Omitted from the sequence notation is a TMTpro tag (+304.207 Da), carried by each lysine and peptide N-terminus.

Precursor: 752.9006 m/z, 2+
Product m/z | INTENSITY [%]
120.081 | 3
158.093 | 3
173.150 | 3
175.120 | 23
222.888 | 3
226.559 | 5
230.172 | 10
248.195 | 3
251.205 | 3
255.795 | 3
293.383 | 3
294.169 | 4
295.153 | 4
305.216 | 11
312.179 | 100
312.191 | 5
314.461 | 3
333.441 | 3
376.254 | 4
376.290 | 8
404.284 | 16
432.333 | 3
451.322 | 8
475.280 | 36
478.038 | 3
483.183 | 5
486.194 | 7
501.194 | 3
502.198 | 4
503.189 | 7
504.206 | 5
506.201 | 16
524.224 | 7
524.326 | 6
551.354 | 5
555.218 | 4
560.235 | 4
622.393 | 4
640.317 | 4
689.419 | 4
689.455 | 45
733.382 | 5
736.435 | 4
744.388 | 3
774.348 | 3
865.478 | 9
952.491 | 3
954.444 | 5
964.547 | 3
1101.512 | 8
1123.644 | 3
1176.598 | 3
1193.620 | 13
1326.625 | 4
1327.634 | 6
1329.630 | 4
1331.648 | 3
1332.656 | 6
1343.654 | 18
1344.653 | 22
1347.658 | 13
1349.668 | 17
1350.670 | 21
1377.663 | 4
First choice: VFANEVNDHR
Probability correct: 0.99
PTMs: only the fixed ones; Elemental formula: C59[13C]7H102N18[15N]2O20; Monoisotopic mass: 1503.7755 Da; Precursor mass error: +7.4 ppm; Intensity explained: 41%; Bond coverage: 8 of 9
Peak assignments:
y(1)	175.120
y(2)	312.179
y(5)	640.317
y(8)	954.444
y(9)	1101.512
b(1)	404.284
b(2)	551.354
b(3)	622.393
b(4)	736.435
b(5)	865.478
b(6)	964.547
b(8)	1193.620
y(1)-NH3	158.093
y(2)-H2O	294.169
y(2)-NH3	295.153
y(4)-NH3	524.224
b(8)-NH3	1176.598
a(1)	376.290
p-NH3^2	744.388
imm(F)	120.081
whole tag	305.216

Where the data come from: Species of origin: Mus musculus. Conditions of this sample: run type: fraction series; material: hippocampus; fraction: 40. Cleaved with trypsin. Fragment spectra were generated by HCD and measured on Orbitrap Exploris 480.